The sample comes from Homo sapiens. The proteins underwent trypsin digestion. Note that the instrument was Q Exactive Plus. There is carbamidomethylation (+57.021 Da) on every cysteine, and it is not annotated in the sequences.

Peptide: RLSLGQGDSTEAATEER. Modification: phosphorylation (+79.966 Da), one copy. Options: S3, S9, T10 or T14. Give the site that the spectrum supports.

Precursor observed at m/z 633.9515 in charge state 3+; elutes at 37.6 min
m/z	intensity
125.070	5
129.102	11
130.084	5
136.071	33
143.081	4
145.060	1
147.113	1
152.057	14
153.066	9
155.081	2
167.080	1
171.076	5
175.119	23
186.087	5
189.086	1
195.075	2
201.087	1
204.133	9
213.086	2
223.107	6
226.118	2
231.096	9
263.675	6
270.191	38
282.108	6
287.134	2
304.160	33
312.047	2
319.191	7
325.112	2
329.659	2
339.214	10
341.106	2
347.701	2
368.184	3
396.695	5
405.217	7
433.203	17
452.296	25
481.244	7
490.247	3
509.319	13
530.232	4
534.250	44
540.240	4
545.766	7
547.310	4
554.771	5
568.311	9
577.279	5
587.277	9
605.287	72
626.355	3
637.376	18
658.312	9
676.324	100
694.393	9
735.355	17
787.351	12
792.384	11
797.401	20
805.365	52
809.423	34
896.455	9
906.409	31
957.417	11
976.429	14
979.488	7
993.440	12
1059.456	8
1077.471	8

The site is S3: RLS[+79.9663]LGQGDSTEAATEER. The observation of b6 at 735.355, b7 at 792.384 and y9 at 993.440 is consistent with S3 and inconsistent with S9. b6 at 735.355, y8 at 906.409 and y9 at 993.440 can be explained by S3 but not by T10. For y5 at 605.287, y6 at 676.324 and y7 at 805.365, S3 gives a match and placement on T14 gives none.

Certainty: almost certain
Fragment annotation: 175.119 (y1), 304.160 (y2), 433.203 (y3), 534.250 (y4), 605.287 (y5), 676.324 (y6), 805.365 (y7), 906.409 (y8), 993.440 (y9), 270.191 (b2), 735.355 (b6), 368.184 (b6²⁺), 792.384 (b7), 396.695 (b7²⁺), 287.134 (y2-NH3), 587.277 (y5-H2O), 658.312 (y6-H2O), 329.659 (y6-H2O²⁺), 787.351 (y7-H2O), 339.214 (b3-H3PO4), 452.296 (b4-H3PO4), 509.319 (b5-H3PO4), 637.376 (b6-H3PO4), 319.191 (b6-H3PO4²⁺), 694.393 (b7-H3PO4), 347.701 (b7-H3PO4²⁺), 809.423 (b8-H3PO4), 405.217 (b8-H3PO4²⁺), 896.455 (b9-H3PO4), 976.429 (b9-H2O), 1077.471 (b10-H2O), 143.081 (internal AA), 171.076 (internal ST-H2O), 186.087 (internal GQ), 189.086 (internal ST), 201.087 (internal EA), 213.086 (internal TE-H2O), 231.096 (internal TE)